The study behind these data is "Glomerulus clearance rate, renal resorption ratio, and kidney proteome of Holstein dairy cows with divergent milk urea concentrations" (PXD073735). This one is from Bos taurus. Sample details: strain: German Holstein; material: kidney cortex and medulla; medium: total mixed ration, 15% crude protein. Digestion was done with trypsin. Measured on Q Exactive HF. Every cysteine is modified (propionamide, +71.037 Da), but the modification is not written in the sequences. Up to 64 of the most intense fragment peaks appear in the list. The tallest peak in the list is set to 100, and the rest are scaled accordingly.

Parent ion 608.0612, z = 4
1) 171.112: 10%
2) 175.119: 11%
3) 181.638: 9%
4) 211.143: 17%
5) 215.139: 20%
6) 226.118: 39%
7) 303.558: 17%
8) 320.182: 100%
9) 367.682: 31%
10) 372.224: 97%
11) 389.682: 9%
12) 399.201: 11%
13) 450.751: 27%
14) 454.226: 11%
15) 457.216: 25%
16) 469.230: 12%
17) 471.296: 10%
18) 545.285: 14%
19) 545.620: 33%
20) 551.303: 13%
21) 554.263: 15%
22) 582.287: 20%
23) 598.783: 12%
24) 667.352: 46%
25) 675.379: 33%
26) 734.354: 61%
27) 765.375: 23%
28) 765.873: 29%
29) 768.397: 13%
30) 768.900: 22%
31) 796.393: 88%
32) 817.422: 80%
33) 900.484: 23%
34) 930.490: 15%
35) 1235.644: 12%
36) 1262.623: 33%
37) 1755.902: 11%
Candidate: AGGRDPLEPGGRPGPDPQGFVPQK
Confidence in the match: 90%
Modified residues: none
Formula: C106H165N33O33
Monoisotopic mass: 2428.2248 Da
Precursor mass error: -3.7 ppm
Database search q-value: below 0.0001
Observed mass: 2428.216 Da
Residues the ladder does not order: A1-D5, G10-D16, P17-Q18, G19-F20, P22-K24
Fragment assignments: 211.143 -> int PL; 226.118 -> int PQ; 372.224 -> y(3); 450.751 -> y(8)++; 457.216 -> b(5); 471.296 -> y(4); 545.285 -> y(16)+++; 554.263 -> b(6); 667.352 -> b(7); 675.379 -> y(6); 765.375 -> b(16)++; 765.873 -> b(16)++ isotope; 768.397 -> a(8); 768.900 -> y(15)++; 796.393 -> b(8); 817.422 -> y(16)++; 900.484 -> y(8)